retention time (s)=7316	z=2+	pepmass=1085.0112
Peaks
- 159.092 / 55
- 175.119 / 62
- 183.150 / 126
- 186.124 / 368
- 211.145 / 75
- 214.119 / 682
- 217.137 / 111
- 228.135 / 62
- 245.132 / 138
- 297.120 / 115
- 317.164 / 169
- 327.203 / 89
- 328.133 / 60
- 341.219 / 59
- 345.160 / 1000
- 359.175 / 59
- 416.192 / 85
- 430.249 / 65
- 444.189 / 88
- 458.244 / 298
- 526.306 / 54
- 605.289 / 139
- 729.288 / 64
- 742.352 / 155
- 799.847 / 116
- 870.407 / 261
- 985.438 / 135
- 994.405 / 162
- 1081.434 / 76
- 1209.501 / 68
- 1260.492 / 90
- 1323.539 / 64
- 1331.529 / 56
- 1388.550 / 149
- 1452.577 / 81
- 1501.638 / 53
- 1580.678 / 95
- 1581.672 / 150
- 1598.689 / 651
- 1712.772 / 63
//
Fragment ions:
a2: 186.124
b2: 214.119
b3: 327.203
y5: 605.289
y6: 742.352
y8: 870.407
y9: 985.438
y11: 1260.492
y12: 1331.529
y13: 1388.550
Peptide: NVILLPMGAC(+57.02)DDGAHSQNEK
Assignment confidence: 90%
Modifications: carbamidomethylation on C10 | Chemical formula: C89H145N27O32S2 | Theoretical neutral mass: 2167.9990 Da | Matched intensity: 33%

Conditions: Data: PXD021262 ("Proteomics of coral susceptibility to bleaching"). Sample details: organism: Montipora capitata; material: coral tissue and skeletal matrix. Proteins were proteolysed with trypsin. Tandem mass spectra were obtained on Q Exactive by means of HCD fragmentation.